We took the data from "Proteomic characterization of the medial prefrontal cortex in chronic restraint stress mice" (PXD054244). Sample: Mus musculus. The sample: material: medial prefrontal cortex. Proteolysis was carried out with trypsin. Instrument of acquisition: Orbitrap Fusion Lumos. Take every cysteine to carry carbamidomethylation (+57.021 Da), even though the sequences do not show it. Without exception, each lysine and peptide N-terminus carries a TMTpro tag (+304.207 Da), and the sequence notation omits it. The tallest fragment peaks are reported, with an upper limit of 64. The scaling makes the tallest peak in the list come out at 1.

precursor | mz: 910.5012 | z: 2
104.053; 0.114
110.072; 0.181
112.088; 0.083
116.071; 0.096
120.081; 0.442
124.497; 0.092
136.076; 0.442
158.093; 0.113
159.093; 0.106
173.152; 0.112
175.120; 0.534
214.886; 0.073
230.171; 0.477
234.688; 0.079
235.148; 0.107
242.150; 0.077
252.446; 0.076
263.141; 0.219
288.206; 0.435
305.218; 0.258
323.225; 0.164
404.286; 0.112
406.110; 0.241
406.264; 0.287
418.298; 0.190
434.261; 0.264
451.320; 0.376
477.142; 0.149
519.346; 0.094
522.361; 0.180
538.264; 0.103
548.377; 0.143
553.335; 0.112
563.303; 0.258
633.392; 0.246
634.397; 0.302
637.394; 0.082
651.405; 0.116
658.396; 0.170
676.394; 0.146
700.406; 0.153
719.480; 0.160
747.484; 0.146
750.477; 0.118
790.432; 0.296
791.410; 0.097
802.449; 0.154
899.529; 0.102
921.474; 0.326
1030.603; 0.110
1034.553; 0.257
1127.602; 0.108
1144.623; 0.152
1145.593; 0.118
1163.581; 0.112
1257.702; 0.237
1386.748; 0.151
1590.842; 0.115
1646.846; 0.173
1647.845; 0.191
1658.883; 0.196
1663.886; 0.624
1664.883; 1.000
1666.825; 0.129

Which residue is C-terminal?
The residue is arginine (R).

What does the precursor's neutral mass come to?
Using (m/z − 1.00728) × 2, the mass is 1818.988 Da.

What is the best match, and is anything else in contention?
  EELNMIQGALELR (confidence 0.99)

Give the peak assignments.
104.053 -> imm M | 112.088 -> imm R-NH3 | 158.093 -> y_1-NH3 | 175.120 -> y_1 | 242.150 -> internal GAL | 288.206 -> y_2 | 305.218 -> cleaved tag | 406.264 -> a_1 | 434.261 -> b_1 | 563.303 -> b_2 | 658.396 -> y_6 | 676.394 -> b_3 | 790.432 -> b_4 | 899.529 -> y_8 | 921.474 -> b_5 | 1034.553 -> b_6 | 1127.602 -> y_10-NH3 | 1144.623 -> y_10 | 1145.593 -> b_7-NH3 | 1257.702 -> y_11 | 1386.748 -> y_12